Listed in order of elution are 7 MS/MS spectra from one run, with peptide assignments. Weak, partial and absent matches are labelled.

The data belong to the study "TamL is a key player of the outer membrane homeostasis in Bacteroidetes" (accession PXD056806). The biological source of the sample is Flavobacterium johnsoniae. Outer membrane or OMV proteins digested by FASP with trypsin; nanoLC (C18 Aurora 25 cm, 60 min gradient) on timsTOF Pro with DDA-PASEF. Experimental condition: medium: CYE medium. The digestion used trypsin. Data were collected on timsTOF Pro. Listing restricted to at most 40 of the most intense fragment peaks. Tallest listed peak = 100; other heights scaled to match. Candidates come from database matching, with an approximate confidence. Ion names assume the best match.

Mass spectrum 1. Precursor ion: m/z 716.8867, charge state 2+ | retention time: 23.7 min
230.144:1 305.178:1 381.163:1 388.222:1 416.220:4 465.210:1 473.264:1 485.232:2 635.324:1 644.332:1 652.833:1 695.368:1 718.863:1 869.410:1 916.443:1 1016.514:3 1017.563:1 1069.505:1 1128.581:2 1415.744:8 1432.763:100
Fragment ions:
305.178 → y3+
1017.563 → y10+
652.833 → y13++
416.220 → b4+
916.443 → b9+
1128.581 → b11+
644.332 → y13-NH3++
485.232 → b5-H2O+
635.324 → b13-NH3++
1432.763 → parent+
Shortlist:
#1 KTGESGNIEVISAK: high, 85%
Peptide ends: one end was not made by the enzyme

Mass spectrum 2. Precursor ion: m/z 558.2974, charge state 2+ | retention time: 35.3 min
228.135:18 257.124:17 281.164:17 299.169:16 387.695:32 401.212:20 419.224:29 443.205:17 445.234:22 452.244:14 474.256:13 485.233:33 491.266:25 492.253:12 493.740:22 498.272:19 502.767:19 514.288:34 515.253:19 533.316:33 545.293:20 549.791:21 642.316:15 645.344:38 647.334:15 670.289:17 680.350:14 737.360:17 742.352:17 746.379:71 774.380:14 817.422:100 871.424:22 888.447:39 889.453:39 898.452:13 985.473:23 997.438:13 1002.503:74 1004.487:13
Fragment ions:
401.212 → y4+
645.344 → y6+
746.379 → y7+
817.422 → y8+
888.447 → y9+
1002.503 → y10+
228.135 → b2+
299.169 → b3+
871.424 → y9-NH3+
985.473 → y10-NH3+
281.164 → b3-H2O+
549.791 → parent-NH3++
257.124 → internal NAA
889.453 → y9+ M+1
Shortlist:
#1 INAATMIGQS(-h2o)K: moderate, 80%

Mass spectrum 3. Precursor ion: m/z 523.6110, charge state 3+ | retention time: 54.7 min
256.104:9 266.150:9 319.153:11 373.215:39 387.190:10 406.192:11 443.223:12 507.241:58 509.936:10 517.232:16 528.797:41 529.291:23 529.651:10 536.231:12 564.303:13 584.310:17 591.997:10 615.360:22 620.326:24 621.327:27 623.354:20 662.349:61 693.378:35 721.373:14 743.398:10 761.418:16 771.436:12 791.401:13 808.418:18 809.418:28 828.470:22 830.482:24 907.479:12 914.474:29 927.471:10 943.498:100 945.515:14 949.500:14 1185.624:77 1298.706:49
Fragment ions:
406.192 → y4+
507.241 → y5+
620.326 → y6+
721.373 → y7+
907.479 → y9+
662.349 → b6+
761.418 → b7+
949.500 → b9+
743.398 → b7-H2O+
Shortlist:
#1 TKFDGIVSTITSN(deam)GK: high, 85%

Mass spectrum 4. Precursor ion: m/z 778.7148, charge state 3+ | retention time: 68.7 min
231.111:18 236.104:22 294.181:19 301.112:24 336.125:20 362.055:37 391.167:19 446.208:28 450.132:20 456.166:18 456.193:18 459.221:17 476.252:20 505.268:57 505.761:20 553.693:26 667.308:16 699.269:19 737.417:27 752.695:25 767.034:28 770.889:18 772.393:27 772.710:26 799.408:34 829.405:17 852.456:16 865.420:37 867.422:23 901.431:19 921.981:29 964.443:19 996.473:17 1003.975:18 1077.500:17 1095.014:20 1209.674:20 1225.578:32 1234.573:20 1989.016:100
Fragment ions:
294.181 → y2+
737.417 → y6+
852.456 → y7+
505.761 → y9++
772.393 → y14++
865.420 → y16++
772.710 → parent-H2O+++
Shortlist:
#1 ENTFIEGYGDVVSAN(deam)DKVTFK: moderate, 75%

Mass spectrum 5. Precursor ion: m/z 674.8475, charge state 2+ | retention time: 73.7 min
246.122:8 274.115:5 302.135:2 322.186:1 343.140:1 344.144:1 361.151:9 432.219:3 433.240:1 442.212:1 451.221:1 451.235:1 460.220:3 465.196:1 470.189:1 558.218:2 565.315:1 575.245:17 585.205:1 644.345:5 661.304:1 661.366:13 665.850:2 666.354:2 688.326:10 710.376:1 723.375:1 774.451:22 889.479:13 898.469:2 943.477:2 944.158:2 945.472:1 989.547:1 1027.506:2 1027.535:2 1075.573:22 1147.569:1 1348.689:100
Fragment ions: no ion series assigned
Shortlist: no confident match

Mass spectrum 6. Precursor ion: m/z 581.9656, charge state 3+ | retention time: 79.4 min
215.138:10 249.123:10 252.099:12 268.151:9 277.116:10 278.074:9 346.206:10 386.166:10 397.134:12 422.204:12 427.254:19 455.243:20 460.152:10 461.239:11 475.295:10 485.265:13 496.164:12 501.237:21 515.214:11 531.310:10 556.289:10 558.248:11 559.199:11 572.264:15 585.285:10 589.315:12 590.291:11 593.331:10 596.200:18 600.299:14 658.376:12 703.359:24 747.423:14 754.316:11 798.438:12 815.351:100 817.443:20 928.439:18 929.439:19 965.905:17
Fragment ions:
346.206 → y4+
815.351 → y8+
928.439 → y9+
427.254 → b4+
703.359 → b6+
572.264 → y6-NH3+
798.438 → b7-H2O+
386.166 → internal NEAA
929.439 → y9+ M+1
Shortlist:
#1 ALELFELID(-h2o)ENEAAGK: very low, 15%
#2 ALELFELIDE(-h2o)NEAAGK: very low, 15%
#3 ALELFELIDENE(-h2o)AAGK: very low, 5%

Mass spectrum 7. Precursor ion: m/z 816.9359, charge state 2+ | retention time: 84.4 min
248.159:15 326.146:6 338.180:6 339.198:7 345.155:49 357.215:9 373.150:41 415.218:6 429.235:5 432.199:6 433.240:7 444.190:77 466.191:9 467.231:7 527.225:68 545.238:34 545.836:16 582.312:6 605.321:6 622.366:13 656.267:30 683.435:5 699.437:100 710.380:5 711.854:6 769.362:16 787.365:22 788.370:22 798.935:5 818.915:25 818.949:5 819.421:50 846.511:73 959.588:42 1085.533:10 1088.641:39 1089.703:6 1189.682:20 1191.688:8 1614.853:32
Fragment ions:
248.159 → y2+
699.437 → y7+
846.511 → y8+
959.588 → y9+
1088.641 → y10+
1189.682 → y11+
373.150 → b4+
444.190 → b5+
545.238 → b6+
787.365 → b8+
527.225 → b6-H2O+
656.267 → b7-H2O+
769.362 → b8-H2O+
345.155 → a4+
415.218 → internal ATEI
788.370 → b8+ M+1
Shortlist:
#1 AN(-nh3)GFATEIFPIGALTK: very low, 35%